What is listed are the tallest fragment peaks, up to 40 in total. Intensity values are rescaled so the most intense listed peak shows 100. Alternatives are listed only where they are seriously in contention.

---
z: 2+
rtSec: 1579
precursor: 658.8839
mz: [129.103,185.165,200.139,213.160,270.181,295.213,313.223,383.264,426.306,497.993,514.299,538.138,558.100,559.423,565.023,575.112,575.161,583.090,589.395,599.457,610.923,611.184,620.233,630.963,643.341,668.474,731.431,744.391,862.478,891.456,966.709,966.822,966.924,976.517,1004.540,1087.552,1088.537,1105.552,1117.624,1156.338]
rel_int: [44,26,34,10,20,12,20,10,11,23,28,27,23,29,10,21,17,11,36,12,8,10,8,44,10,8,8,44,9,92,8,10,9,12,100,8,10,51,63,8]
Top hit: AKILFTEPIER [99%]
Molecular formula: C61H101N15O17
Calculated monoisotopic mass: 1315.7500 Da
Mass error: +2.5 ppm
Matched intensity: 44%
Bond coverage: 6 of 10
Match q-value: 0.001
From protein: Uncharacterized protein (SS50377_15104, V6LW95)
Position in protein: 314-324
Neutral mass: 1315.753 Da
Stretches of unproven order: A1-K2, P8-R11
Matched peaks: 200.14: b2; 295.21: b3-H2O; 313.22: b3; 426.31: b4; 514.30: y4; 643.34: y5; 744.39: y6; 891.46: y7; 1004.54: y8; 1117.62: y9

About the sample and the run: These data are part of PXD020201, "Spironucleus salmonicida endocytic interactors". The sample analysed here came from Spironucleus salmonicida. Sample conditions: extract: native anti-HA co-immunoprecipitation eluate. The protease here was trypsin. For these measurements the instrument was Orbitrap Fusion Lumos.